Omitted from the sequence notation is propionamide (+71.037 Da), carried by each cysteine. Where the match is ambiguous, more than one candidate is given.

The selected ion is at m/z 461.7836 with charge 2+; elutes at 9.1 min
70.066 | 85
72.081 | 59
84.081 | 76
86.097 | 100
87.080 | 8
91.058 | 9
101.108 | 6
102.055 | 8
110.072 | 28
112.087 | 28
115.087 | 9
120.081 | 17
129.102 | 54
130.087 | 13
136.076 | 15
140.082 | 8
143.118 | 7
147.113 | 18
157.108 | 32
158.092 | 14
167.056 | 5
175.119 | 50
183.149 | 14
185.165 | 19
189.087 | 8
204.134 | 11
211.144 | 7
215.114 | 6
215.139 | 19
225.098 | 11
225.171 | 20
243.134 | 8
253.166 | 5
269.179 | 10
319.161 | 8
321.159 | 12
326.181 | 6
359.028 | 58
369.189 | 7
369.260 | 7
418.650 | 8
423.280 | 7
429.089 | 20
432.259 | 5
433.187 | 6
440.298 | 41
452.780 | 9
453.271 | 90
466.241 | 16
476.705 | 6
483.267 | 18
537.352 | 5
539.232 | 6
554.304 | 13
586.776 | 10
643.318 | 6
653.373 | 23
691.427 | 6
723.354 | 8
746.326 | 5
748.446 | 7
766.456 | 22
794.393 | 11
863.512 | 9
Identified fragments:
70.066,imm. P
72.081,imm. V
86.097,imm. L/I
112.087,imm. R-NH3
157.108,y(1)-H2O
158.092,y(1)-NH3
175.119,y(1)
215.114,y(2)-NH3
253.166,b(2)-NH3
269.179,b(5)^2
369.189,y(4)-NH3
369.260,b(3)
440.298,b(4)
452.780,p-H2O^2
453.271,p-NH3^2
466.241,y(5)-NH3
483.267,y(5)
537.352,b(5)
554.304,y(6)
653.373,y(7)
691.427,b(7)
748.446,b(8)
766.456,y(8)
Leading candidate: RIVAPPGGR
Est. probability: 99%
Molecular formula: C40H71N15O10; Calculated monoisotopic mass: 921.5508 Da; Error: +2.0 ppm; Matched intensity: 53%; Bond coverage: 7 of 8; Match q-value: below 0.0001; Observed mass: 921.553 Da; Order taken from the database: P6-G7

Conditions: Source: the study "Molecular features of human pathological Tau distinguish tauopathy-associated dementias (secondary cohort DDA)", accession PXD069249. The sample material stems from Homo sapiens. Sample conditions: material: brain tissue, Brodmann area 39; extract: sarkosyl-insoluble fraction; clinical group: Pick's disease. Protease for the digest: trypsin. The measurements used Q Exactive HF as the mass spectrometer and HCD for fragmentation.